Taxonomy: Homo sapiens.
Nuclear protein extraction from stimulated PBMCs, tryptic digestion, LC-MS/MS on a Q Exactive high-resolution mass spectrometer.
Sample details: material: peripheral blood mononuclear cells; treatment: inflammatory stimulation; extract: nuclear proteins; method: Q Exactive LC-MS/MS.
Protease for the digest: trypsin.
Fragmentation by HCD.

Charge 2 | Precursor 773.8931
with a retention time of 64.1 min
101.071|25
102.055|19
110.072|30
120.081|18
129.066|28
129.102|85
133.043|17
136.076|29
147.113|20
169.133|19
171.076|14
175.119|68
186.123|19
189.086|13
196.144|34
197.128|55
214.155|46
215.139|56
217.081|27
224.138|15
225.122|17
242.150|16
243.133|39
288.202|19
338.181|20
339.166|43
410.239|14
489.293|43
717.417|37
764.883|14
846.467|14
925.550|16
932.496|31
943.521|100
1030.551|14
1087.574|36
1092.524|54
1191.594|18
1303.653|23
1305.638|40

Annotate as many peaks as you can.
175.119: y1 +R
489.293: y3 +WK
932.496: y7
1092.524: y8 +C[+57.0215]
1191.594: y9 +V
1305.638: y10 +N
242.150: b2 +QI
224.138: b2-H2O
225.122: b2-NH3
338.181: b3-H2O
339.166: b3-NH3
101.071: a1
214.155: a2
764.883: precursor-H2O^2
133.043: imm(C(cam))

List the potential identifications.
* QINVC[+57.0215]SQLDWKR: very strong

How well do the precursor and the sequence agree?
The error is -0.4 ppm, given a calculated m/z of 773.8934.